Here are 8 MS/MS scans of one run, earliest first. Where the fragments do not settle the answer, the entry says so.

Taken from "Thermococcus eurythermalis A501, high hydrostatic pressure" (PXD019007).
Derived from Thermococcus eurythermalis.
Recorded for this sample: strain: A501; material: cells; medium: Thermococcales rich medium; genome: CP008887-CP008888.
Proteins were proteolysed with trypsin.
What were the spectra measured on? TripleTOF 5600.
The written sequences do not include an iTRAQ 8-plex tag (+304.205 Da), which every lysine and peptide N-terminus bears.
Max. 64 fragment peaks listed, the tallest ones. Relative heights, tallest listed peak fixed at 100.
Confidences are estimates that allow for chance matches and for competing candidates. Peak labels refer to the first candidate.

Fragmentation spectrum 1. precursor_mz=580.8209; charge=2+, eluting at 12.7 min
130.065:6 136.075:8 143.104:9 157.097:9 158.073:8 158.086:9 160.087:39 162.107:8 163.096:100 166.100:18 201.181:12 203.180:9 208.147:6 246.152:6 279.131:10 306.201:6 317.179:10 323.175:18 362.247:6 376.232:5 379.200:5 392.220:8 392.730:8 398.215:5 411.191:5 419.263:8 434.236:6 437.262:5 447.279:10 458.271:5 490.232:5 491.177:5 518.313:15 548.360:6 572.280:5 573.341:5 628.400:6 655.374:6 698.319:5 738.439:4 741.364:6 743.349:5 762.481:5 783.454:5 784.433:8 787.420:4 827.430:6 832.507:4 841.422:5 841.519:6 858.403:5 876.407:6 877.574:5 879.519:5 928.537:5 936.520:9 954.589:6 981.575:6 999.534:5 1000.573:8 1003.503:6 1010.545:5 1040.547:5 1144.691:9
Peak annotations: no ion series assigned
Call: unknown
Observed mass: 1159.627 Da

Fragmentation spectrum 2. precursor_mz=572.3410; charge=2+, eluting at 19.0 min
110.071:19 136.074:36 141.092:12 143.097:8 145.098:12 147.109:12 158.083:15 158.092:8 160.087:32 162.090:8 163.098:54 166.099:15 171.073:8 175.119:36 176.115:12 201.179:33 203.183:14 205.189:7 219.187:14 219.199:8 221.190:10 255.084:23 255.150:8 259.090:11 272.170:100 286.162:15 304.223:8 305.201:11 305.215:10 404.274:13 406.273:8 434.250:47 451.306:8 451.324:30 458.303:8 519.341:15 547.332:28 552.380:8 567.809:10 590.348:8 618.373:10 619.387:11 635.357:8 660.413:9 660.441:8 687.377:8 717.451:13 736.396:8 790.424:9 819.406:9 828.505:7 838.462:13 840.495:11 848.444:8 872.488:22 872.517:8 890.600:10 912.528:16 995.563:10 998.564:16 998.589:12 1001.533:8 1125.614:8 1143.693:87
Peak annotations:
  175.119 y1
  272.170 y2
  434.250 b1
  547.332 b2
  660.413 b3
  872.517 b5
  158.092 y1-NH3
  255.150 y2-NH3
  519.341 a2
Call: ELLPDPR - uncertain
Observed mass: 1142.667 Da

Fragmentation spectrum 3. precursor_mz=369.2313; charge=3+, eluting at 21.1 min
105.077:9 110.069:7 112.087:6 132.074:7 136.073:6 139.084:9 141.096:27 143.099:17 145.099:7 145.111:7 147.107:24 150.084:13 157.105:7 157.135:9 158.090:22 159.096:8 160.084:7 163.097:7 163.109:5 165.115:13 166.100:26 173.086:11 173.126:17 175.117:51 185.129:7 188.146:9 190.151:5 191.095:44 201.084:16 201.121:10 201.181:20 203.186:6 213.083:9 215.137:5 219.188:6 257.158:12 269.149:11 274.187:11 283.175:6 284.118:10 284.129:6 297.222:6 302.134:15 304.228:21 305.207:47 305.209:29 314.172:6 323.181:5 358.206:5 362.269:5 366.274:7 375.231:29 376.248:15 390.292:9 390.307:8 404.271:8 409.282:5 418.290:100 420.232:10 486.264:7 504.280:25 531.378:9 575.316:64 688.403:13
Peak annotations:
  175.117 y1
  274.187 y2
  375.231 y3
  504.280 y4
  575.316 y5
  688.403 y6
  418.290 b1
  531.378 b2
  158.090 y1-NH3
  257.158 y2-NH3
  358.206 y3-NH3
  486.264 y4-H2O
  390.307 a1
  302.134 internal AET
  314.172 internal IAE
  112.087 Imm-R-NH3
  305.209 whole tag
Call: IIAETVR - probable
Precursor mass error: -8.0 ppm | Observed mass: 1104.672 Da | Stretches of unproven order: none

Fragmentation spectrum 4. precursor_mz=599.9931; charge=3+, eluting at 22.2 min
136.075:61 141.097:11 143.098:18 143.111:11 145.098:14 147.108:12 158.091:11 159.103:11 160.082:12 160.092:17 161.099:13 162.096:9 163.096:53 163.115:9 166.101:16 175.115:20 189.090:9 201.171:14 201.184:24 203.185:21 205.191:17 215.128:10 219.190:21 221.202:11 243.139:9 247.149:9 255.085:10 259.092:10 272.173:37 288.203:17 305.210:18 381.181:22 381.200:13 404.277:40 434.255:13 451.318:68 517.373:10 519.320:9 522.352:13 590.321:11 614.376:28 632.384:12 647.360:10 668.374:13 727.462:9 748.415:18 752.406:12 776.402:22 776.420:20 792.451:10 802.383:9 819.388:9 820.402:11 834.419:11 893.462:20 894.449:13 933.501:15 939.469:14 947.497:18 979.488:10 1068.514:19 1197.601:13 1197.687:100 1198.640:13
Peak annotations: no ion series assigned
Call: unidentified
Observed mass: 1796.957 Da

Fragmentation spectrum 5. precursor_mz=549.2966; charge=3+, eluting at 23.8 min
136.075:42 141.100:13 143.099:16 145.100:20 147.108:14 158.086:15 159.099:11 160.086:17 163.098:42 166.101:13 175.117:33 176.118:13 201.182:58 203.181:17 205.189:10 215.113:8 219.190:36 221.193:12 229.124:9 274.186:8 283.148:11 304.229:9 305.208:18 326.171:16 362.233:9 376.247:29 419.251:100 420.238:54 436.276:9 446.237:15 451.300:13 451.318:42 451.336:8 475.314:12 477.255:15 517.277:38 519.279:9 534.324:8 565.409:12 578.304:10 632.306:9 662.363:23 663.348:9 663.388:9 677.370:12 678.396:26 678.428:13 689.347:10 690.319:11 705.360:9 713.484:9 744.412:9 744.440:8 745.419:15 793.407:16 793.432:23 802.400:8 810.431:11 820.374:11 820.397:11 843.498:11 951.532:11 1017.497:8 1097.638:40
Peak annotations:
  451.318 y1
  376.247 b1
  475.314 b2
  705.360 b4
  820.397 b5
  274.186 y2-NH3 2+
  802.400 b5-H2O
  677.370 a4
  305.208 whole tag
Call: AVDDDFDLK - favoured
Observed mass: 1644.868 Da

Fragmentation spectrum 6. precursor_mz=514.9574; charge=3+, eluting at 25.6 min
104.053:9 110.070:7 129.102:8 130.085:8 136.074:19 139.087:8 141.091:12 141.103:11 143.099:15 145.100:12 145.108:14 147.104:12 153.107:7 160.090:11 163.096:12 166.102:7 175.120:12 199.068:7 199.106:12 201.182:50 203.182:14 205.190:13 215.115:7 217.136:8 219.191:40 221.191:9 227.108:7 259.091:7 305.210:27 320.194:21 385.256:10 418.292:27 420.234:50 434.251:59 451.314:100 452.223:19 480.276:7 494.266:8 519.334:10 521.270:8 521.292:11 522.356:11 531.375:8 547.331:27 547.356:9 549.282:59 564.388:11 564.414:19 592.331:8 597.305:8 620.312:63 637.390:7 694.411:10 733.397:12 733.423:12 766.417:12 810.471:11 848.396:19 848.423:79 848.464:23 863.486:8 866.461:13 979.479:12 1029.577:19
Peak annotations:
  451.314 y1
  564.388 y2
  810.471 y4
  420.234 b1
  549.282 b2
  620.312 b3
  733.397 b4
  848.423 b5
  979.479 b6
  521.292 a2
  592.331 a3
  104.053 Imm-M
  305.210 whole tag
Call: DEALDMIK - probable
Precursor mass error: -5.2 ppm | From protein: acetate--CoA ligase (ADP-forming) (TEU_06730, A0A097QU78) | Observed mass: 1541.850 Da | Stretches of unproven order: none

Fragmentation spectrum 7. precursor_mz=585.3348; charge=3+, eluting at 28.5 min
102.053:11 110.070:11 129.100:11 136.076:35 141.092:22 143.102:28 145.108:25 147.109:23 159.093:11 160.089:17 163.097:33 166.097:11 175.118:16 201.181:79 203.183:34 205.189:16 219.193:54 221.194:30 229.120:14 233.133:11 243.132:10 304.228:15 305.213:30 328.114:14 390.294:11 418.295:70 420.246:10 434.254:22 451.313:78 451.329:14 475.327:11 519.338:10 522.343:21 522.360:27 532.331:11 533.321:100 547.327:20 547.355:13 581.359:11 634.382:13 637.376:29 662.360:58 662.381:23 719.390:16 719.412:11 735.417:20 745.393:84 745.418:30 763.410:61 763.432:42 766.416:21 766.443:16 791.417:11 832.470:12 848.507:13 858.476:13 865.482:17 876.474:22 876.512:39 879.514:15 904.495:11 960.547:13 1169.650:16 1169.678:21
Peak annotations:
  451.313 y1
  522.360 y2
  637.376 y3
  766.416 y4
  879.514 y5
  547.327 y7 2+
  418.295 b1
  532.331 b2
  745.393 b4-NH3
  858.476 b5-NH3
  390.294 a1
  102.053 Imm-E
  305.213 whole tag
Call: LNETLIEDAK - favoured
Observed mass: 1752.983 Da

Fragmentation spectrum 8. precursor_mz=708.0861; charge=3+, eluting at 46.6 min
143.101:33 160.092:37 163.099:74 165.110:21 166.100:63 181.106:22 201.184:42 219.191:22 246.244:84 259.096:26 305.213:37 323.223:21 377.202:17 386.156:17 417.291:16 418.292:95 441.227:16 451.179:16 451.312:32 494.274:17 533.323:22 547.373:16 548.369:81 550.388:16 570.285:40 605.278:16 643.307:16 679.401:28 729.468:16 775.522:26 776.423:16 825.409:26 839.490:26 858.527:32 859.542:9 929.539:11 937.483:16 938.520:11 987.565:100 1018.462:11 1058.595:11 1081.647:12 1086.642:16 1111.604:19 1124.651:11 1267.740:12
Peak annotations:
  451.312 y1
  548.369 y2
  418.292 b1
  729.468 b4
  858.527 b5
  987.565 b6
  1086.642 b7
  305.213 whole tag
Call: IPTLEEVFEVLPK - favoured
Observed mass: 2121.236 Da